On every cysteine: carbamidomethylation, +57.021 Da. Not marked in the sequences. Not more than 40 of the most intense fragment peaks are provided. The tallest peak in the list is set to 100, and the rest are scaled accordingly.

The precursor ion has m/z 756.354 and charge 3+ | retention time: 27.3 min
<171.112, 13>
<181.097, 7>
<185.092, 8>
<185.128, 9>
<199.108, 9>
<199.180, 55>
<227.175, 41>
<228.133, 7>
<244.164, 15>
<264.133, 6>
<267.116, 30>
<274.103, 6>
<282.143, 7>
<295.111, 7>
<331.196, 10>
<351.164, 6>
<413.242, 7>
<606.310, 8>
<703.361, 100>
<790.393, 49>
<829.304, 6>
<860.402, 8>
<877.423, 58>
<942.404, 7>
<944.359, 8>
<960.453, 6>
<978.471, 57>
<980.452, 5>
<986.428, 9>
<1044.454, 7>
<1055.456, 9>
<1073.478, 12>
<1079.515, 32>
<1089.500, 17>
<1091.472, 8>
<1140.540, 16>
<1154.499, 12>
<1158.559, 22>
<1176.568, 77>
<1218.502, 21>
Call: LLADSSSADGSSPTTSSPSTSSPK, confident
Mods: none | Formula: C91H151N25O42 | Backbone bonds with an ion: 12 of 23 | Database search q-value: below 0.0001 | Protein: Man(5)GlcNAc(2)-PP-dolichol translocation protein RFT1 (SMACR_09015, A0A8S9A1X1) | Protein positions: 379-402 | Measured neutral mass: 2266.040 Da | Order not fixed by the main ion series: A3-D4, S5-D9, G10-S12, S19-S21, P23-K24
Annotated peaks: 703.361 = y7 | 1176.568 = y12 | 877.423 = y9 | 978.471 = y10 | 199.180 = a2 | 790.393 = y8 | 227.175 = b2 | 1079.515 = y11 | 1158.559 = y12-H2O | 244.164 = y2 | 171.112 = internal PT-CO | 1073.478 = b12-H2O | 331.196 = y3 | 185.128 = internal LA | 199.108 = internal PT | 986.428 = b11-H2O | 185.092 = internal SP | 1091.472 = b12 | 606.310 = y6 | 860.402 = b9 | 413.242 = b4 | 181.097 = internal PT-H2O | 274.103 = internal ADS | 960.453 = y10-H2O

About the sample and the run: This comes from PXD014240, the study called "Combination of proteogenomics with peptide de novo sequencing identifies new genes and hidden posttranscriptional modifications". The sample under study is from Sordaria macrospora. Sample details: strain: R19027 (wild type); genotype: wild type; genome: PRJNA391581; material: mycelium; time: 7 days; medium: BMM liquid medium; method: trypsin digestion, pH 8. Enzyme used for proteolysis: trypsin.